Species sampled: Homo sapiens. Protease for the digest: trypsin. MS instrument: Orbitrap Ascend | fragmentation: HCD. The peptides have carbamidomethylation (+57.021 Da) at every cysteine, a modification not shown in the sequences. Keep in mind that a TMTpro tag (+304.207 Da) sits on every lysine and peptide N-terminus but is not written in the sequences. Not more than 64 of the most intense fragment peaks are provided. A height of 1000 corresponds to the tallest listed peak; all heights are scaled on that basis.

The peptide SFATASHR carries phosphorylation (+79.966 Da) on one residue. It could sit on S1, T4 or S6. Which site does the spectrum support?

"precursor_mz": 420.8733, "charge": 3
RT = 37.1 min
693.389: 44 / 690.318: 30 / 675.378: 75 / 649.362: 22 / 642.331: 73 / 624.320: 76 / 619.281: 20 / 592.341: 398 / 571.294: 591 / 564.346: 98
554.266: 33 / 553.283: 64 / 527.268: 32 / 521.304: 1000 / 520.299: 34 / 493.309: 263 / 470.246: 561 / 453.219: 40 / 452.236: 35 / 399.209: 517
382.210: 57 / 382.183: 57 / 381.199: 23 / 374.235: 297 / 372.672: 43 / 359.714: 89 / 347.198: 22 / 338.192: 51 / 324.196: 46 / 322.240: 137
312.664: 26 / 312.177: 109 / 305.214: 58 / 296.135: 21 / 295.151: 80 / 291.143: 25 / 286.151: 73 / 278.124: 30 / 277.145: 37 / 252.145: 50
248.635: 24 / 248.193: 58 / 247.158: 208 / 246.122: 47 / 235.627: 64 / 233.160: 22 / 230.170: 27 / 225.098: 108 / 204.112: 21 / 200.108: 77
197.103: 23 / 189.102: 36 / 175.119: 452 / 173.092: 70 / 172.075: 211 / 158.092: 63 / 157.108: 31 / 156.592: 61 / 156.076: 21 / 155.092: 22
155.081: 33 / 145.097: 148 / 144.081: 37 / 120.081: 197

y5²⁺ at 286.151, y5 at 571.294 and y6 at 642.331: consistent with S1, not with T4. The signal assigned to y3 at 399.209, y4 at 470.246 and y5 at 571.294 is compatible with S1 and not with S6. Site: S1. Peptide: S[Phospho]FATASHR.

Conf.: 99%
Matched peaks: 120.081 (Imm-F), 145.097 (int. AT-CO), 155.081 (int. AT-H2O), 156.592 (y2²⁺), 157.108 (y1-H2O), 158.092 (y1-NH3), 173.092 (int. AT), 175.119 (y1), 197.103 (int. SH-CO), 200.108 (y3²⁺), 225.098 (int. SH), 235.627 (y4²⁺), 277.145 (y5-H2O²⁺), 278.124 (int. ASH-H2O), 286.151 (y5²⁺), 295.151 (y2-NH3), 296.135 (int. ASH), 305.214 (cleaved tag), 312.177 (y2), 312.664 (y6-H2O²⁺), 381.199 (y3-H2O), 382.183 (y3-NH3), 399.209 (y3), 452.236 (y4-H2O), 453.219 (y4-NH3), 470.246 (y4), 521.304 (b2-H3PO4), 553.283 (y5-H2O), 554.266 (y5-NH3), 571.294 (y5), 592.341 (b3-H3PO4), 619.281 (b2), 624.320 (y6-H2O), 642.331 (y6), 690.318 (b3), 693.389 (b4-H3PO4)